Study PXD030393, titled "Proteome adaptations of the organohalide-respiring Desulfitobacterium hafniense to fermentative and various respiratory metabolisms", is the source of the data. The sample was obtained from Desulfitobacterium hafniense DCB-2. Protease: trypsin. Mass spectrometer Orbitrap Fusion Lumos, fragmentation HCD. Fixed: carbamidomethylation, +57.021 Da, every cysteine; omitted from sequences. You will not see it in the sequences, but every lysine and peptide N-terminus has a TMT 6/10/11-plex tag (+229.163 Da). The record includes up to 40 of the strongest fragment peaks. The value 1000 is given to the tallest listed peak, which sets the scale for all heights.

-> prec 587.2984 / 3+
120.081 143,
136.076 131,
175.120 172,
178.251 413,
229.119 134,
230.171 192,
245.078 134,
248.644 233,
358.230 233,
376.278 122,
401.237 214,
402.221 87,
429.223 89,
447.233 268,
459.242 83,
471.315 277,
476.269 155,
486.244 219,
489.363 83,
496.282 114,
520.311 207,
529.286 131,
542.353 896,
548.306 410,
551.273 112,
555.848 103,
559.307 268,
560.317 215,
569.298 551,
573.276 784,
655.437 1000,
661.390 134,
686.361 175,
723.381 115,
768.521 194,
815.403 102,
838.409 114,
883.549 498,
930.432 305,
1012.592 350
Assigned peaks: 175.120 y1; 447.233 y4; 560.317 y5; 723.381 y6; 838.409 y7; 401.237 b2; 548.306 b3; 661.390 b4; 429.223 y4-H2O; 520.311 a3; 120.081 imm. F; 136.076 imm. Y; 230.171 tag ion
Interpretation: GNFLNM[Oxidation]DYLSANR, 0.99
Modifications: oxidation on M6
Formula: C73[13C]4H119N20[15N]O24S
Share of listed intensity explained: 24%
Backbone bonds with an ion: 8 of 12
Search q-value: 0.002
From protein: Elongation factor 4 (lepA, B8FUP2)
Residues: 431-443
Species: Desulfitobacterium hafniense
Measured neutral mass: 1758.873 Da
Stretches of unproven order: G1-N2, N5-M6, S10-N12